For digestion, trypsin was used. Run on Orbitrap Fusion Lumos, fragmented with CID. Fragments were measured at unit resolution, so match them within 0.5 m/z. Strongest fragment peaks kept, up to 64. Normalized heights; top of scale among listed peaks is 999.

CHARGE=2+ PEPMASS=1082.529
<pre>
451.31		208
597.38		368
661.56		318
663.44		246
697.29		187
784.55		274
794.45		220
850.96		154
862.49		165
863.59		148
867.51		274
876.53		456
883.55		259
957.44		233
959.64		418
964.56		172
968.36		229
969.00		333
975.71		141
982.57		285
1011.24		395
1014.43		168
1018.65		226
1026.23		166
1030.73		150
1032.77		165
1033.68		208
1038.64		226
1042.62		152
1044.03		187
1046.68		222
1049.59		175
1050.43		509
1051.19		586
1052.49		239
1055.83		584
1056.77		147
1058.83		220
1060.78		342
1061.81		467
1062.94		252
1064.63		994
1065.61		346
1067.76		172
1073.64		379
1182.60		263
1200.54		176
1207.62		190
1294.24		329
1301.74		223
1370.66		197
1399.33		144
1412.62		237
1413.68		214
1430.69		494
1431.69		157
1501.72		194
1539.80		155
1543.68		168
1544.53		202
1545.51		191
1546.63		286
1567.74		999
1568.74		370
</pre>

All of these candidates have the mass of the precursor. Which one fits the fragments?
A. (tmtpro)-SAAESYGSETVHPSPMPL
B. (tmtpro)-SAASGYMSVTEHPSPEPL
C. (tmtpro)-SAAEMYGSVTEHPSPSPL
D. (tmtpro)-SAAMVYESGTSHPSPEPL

Chosen: C ((tmtpro)-SAAEMYGSVTEHPSPSPL).

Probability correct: 0.99
Assigned peaks:
- 597.38: y6+
- 663.44: b4+
- 784.55: b12++
- 794.45: b5+
- 876.53: b14++
- 957.44: b6+
- 964.56: y9+
- 1014.43: b7+
- 1073.64: parent-H2O++
- 1182.60: b9-H2O+
- 1200.54: b9+
- 1207.62: y12+
- 1301.74: b10+
- 1370.66: y13+
- 1412.62: b11-H2O+
- 1413.68: b11-H2O+ isotope
- 1430.69: b11+
- 1431.69: b11+ isotope
- 1501.72: y14+
- 1567.74: b12+
- 1568.74: b12+ isotope